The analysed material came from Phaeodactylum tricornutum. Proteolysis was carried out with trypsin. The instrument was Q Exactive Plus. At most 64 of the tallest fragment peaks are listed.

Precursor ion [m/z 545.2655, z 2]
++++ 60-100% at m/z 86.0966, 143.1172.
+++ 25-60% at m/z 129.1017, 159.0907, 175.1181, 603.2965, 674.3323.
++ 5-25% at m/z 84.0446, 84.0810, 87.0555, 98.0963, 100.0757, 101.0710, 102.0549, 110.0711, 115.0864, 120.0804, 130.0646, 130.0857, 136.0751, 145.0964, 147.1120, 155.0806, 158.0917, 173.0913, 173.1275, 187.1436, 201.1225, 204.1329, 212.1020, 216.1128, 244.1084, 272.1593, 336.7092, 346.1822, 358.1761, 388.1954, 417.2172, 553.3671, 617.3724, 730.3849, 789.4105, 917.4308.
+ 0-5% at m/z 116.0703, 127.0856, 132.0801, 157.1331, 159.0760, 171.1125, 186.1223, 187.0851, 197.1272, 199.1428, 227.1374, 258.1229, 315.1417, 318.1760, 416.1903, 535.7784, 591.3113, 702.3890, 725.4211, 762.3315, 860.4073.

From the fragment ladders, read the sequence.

Neutral mass 1088.516 Da (precursor m/z 545.2655, 2+).

y series read C-terminus first; origin at water plus a proton (19.018):
y1 175.1181: +156.1003 = R
y? 346.1822: +171.0641 = a gap (could be G + N, in either order)
y? 417.2172: +71.0350 = A
y? 603.2965: +186.0793 = W
y? 674.3323: +71.0358 = A
y? 860.4073: +186.0750 = W
y? 917.4308: +57.0235 = G
Beyond the last y ion, up to the whole peptide (MH+): 172.09 = a gap (could be A + T, in either order)

b series, read from the N-terminus, starting from a proton (1.007):
b2 173.0913: +172.0840 = a gap (could be A + T, in either order)
b4 416.1903: +243.0990 = a gap (could be D + Q, or E + N, or G + W, in either order)

So far the sequence reads [172.0840]GWAWA[171.0641]R, with masses in place of the unread parts.

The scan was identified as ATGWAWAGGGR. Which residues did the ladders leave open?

172.0840 Da is AT, whose residues add up to 172.085.
171.0641 Da is GGG, whose residues add up to 171.064.
The whole peptide comes to 1088.515 Da, against 1088.516 measured.

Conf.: very strong, 99%
Explained peaks: y7 at 674.3323, y6 at 603.2965, imm W at 159.0907, y1 at 175.1181, y5 at 417.2172, y9 at 917.4308, y4 at 346.1822, a2 at 145.0964, b2 at 173.0913, b3-H2O at 212.1020, y1-NH3 at 158.0917, b2-H2O at 155.0806, a4 at 388.1954, int GWA at 315.1417, y8 at 860.4073, b4 at 416.1903